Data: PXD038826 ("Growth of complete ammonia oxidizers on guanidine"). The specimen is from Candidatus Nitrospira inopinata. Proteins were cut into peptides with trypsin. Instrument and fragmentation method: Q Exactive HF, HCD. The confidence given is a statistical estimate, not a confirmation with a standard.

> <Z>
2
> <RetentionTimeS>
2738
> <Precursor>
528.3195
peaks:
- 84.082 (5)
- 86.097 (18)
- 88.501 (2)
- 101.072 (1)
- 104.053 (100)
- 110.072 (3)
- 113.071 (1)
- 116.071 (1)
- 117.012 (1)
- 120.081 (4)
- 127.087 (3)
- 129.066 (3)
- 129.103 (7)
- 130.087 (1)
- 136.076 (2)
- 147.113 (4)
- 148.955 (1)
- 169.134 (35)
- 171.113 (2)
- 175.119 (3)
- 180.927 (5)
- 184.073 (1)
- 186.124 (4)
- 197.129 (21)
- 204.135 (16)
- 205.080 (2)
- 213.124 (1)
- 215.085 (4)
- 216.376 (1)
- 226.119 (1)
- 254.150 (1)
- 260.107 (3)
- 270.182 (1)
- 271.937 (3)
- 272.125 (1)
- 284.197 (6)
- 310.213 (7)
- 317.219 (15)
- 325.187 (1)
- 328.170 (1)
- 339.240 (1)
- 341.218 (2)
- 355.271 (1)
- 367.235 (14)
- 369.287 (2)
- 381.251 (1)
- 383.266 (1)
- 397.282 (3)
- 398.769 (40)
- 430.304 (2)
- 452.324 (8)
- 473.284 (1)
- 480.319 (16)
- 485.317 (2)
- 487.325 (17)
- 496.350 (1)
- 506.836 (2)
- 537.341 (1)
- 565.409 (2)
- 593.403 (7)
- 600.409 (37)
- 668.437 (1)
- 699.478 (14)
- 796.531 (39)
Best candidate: AGMPVLGIIGK, 99%
Theoretical neutral mass: 1054.6209 Da; Share of listed intensity explained: 86%; Bonds covered: 9 of 10; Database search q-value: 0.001; From protein: Nitrite oxidoreductase, alpha subunit (nxrA, A0A0S4KRS1); Location: 226-236; Species: Candidatus Nitrospira; Precursor neutral mass: 1054.624 Da; Residues whose order the peaks leave open: A1-G2
Explained peaks: Imm-M at 104.053 | y8++ at 398.769 | y8 at 796.531 | y6 at 600.409 | internal PV-CO at 169.134 | internal PV at 197.129 | Imm-L/I at 86.097 | y5 at 487.325 | y2 at 204.135 | internal PVLGI at 480.319 | y3 at 317.219 | internal PVLG at 367.235 | y7 at 699.478 | internal PVL at 310.213 | y1-H2O at 129.103 | internal PVLGII at 593.403 | internal LGI at 284.197 | Imm-K-NH3 at 84.082 | y2-H2O at 186.124 | y1 at 147.113 | b3 at 260.107 | b2 at 129.066 | internal LGII at 397.282 | y4 at 430.304 | internal GIIG at 341.218 | internal LG at 171.113 | internal VLG at 270.182 | internal MPV at 328.170 | y1-NH3 at 130.087 | internal VLGI at 383.266 | a2 at 101.072